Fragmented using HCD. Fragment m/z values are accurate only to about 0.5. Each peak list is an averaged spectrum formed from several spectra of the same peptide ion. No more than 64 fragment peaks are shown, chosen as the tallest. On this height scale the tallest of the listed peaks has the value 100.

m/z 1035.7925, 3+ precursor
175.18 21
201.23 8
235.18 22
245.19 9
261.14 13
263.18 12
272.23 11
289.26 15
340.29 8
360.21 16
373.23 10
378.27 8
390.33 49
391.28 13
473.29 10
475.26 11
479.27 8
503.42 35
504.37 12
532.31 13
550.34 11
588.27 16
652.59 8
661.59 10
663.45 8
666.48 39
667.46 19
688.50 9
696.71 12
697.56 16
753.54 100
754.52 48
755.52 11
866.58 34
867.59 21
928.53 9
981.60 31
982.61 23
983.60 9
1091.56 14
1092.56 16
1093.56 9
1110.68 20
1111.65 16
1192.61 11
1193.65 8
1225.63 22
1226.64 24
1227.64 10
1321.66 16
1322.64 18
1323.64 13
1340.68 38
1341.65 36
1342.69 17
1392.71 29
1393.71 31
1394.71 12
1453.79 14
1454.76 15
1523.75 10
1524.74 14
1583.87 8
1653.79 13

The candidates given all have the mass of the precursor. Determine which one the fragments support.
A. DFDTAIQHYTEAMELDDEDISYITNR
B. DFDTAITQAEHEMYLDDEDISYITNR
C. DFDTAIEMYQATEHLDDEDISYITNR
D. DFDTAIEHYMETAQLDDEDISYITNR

Select A (DFDTAIQHYTEAMELDDEDISYITNR). Matched b and y ions per candidate: 25 for A, 18 for B, 18 for C and 19 for D.

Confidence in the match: 0.99
Peaks accounted for: 175.18 y1 | 235.18 a2 | 245.19 b2-H2O | 263.18 b2 | 272.23 y2-NH3 | 289.26 y2 | 360.21 b3-H2O | 373.23 y3-NH3 | 378.27 b3 | 390.33 y3 | 391.28 y3 iso1 | 479.27 b4 | 503.42 y4 | 504.37 y4 iso1 | 532.31 b5-H2O | 550.34 b5 | 661.59 b11++ | 663.45 b6 | 666.48 y5 | 667.46 y5 iso1 | 753.54 y6 | 754.52 y6 iso1 | 866.58 y7 | 867.59 y7 iso1 | 928.53 b8 | 981.60 y8 | 982.61 y8 iso1 | 1091.56 b9 | 1092.56 y9-H2O | 1110.68 y9 | 1111.65 y9 iso1 | 1192.61 b10 | 1193.65 b10 iso1 | 1225.63 y10 | 1321.66 b11 | 1322.64 y11-H2O | 1340.68 y11 | 1341.65 y11 iso1 | 1392.71 b12 | 1393.71 b12 iso1 | 1453.79 y12 | 1454.76 y12 iso1 | 1523.75 b13